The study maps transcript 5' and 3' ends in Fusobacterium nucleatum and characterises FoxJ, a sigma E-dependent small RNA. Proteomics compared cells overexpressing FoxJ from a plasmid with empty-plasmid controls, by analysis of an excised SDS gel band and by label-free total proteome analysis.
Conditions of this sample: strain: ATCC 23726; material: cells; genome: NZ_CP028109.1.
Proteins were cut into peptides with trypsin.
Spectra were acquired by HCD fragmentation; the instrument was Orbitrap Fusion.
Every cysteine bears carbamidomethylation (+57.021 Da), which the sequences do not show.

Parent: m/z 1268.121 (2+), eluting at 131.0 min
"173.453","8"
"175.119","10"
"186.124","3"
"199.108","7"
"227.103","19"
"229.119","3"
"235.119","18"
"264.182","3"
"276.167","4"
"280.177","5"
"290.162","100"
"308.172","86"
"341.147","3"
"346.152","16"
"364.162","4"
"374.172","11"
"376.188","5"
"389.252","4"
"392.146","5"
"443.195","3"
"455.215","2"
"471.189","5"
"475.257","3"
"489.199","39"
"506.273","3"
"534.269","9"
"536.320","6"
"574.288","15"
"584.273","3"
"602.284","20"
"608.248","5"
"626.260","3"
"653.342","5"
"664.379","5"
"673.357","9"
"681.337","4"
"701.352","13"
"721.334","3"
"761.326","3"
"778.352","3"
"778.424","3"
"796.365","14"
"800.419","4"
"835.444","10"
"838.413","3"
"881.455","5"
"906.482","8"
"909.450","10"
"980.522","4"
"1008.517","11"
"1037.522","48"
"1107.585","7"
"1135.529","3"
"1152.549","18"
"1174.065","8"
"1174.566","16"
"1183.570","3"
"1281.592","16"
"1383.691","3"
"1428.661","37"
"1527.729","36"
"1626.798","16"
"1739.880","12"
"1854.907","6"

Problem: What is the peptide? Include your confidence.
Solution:
1. GIHPEFDLVVFEDMAGNQFLTR - confident

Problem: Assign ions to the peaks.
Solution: 175.119 (y1+ +R), 276.167 (y2+ +T), 389.252 (y3+ +L), 536.320 (y4+ +F), 664.379 (y5+ +Q), 778.424 (y6+ +N), 835.444 (y7+ +G), 906.482 (y8+ +A), 1037.522 (y9+ +M), 1152.549 (y10+ +D), 1281.592 (y11+ +E), 1428.661 (y12+ +F), 1527.729 (y13+ +V), 1626.798 (y14+ +V), 1739.880 (y15+ +L), 1854.907 (y16+ +D), 308.172 (b3+ +GIH), 534.269 (b5+ +PE), 681.337 (b6+ +F), 796.365 (b7+ +D), 909.450 (b8+ +L), 1008.517 (b9+ +V), 1107.585 (b10+ +V), 1383.691 (b12+ +FE), 1135.529 (y10-NH3+), 1174.065 (y20-H2O++), 1174.566 (y20-NH3++), 290.162 (b3-H2O+), 778.352 (b7-H2O+), 280.177 (a3+), 506.273 (a5+), 653.342 (a6+), 881.455 (a8+), 980.522 (a9+), 199.108 (int. PE-CO), 227.103 (int. PE), 229.119 (int. DL), 235.119 (int. HP), 346.152 (int. HPE-H2O), 364.162 (int. HPE), 374.172 (int. PEF), 376.188 (int. FDL), 392.146 (int. EFD), 475.257 (int. FDLV), 489.199 (int. PEFD), 602.284 (int. PEFDL), 701.352 (int. PEFDLV)

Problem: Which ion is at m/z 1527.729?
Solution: The peak at m/z 1527.729 is assigned to y13+, which represents the last 13 residues (VFEDMAGNQFLTR), charge 1+.

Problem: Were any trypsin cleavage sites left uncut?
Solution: None were missed.